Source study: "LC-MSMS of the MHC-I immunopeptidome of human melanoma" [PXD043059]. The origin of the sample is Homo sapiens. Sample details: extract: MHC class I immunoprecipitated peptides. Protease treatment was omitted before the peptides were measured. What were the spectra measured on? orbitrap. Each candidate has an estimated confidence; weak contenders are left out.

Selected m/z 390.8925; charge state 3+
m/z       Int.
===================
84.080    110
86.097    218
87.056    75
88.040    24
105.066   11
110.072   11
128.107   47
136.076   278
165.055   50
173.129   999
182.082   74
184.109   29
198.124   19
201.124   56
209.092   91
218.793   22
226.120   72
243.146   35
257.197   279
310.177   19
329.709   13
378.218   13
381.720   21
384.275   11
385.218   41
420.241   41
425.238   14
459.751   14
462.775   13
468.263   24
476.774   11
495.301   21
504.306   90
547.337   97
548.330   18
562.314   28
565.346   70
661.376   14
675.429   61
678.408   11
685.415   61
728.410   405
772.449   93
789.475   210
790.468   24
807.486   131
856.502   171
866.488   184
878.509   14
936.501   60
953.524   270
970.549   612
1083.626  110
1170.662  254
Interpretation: SINKYRVKY - 0.99
Chemical formula: C54H87N15O14 | Precursor mass error: -0.0 ppm | Explained intensity: 70% | Bonds covered: 8 of 8 | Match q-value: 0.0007 | Species: Homo sapiens
What each peak is:
182.082,y1
310.177,y2
565.346,y4
728.410,y5
856.502,y6
970.549,y7
1083.626,y8
201.124,b2
381.720,b6++
495.301,b8++
547.337,y4-H2O
420.241,y6-NH3++
953.524,y7-NH3
173.129,a2
385.218,precursor-NH3+++
1170.662,precursor
243.146,int. NK
384.275,int. RVK
562.314,int. NKYR
84.080,imm. K-NH3
86.097,imm. L/I
87.056,imm. N
136.076,imm. Y